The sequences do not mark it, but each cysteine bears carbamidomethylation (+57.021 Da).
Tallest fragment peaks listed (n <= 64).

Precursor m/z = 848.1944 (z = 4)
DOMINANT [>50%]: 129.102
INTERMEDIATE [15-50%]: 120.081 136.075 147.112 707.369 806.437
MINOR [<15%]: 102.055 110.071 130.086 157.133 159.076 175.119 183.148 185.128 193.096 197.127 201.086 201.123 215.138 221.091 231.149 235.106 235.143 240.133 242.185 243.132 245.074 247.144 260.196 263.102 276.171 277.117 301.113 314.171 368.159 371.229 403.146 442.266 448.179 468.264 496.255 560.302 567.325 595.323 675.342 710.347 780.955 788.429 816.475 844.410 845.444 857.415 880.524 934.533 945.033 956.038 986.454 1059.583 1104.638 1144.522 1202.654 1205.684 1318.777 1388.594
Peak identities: 147.112 y1 +K; 260.196 y2 +I; 560.302 y5 +GNE; 707.369 y6 +F; 806.437 y7 +V; 934.533 y8 +K; 1104.638 y10 +GL; 1205.684 y11 +T; 1318.777 y12 +L; 780.955 y14²⁺ +LE; 816.475 y15²⁺ +A; 880.524 y16²⁺ +K; 945.033 y17²⁺ +E; 1202.654 y22²⁺; 276.171 b2 +KF; 496.255 b4 +GY; 595.323 b5 +V; 710.347 b6 +D; 857.415 b7 +F; 986.454 b8 +E; 1144.522 b10 +SA; 1388.594 b12 +ED; 129.102 y1-H2O; 130.086 y1-NH3; 242.185 y2-H2O; 371.229 y3-H2O; 788.429 y7-H2O; 567.325 a5; 157.133 int AL-CO; 159.076 int SA; 185.128 int AL; 193.096 int GY-CO; 197.127 int LT-H2O; 201.086 int AE; 215.138 int LT; 221.091 int GY; 235.106 int DF-CO; 243.132 int LE; 245.074 int ED; 247.144 int VF; 263.102 int DF; 277.117 int FE; 301.113 int GNE; 314.171 int ALE; 368.159 int FGY; 403.146 int SAED; 442.266 int LEKA; 448.179 int FGNE; 102.055 imm E; 120.081 imm F; 136.075 imm Y
Candidates, best first:
* KFGYVDFESAEDLEKALELTGLKVFGNEIK (99%)
Chemical formula: C156H241N35O49
Monoisotopic mass: 3388.7442 Da
Protein: Nucleolin (NCL, P19338)
Position in protein: 348-377
Organism: Homo sapiens
Precursor neutral mass: 3388.748 Da
Order taken from the database: K1-F2, G3-Y4, S9-A10, E11-D12, L17-E18, G21-L22, G26-E28

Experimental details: In terms of species, the sample is from Homo sapiens. Sample conditions: material: primary fibroblasts; treatment: untreated control; extract: cytoplasmic fraction; method: LC-MS/MS data-dependent, Q Exactive, label-free. Enzyme used for proteolysis: trypsin. Spectra were acquired by HCD fragmentation.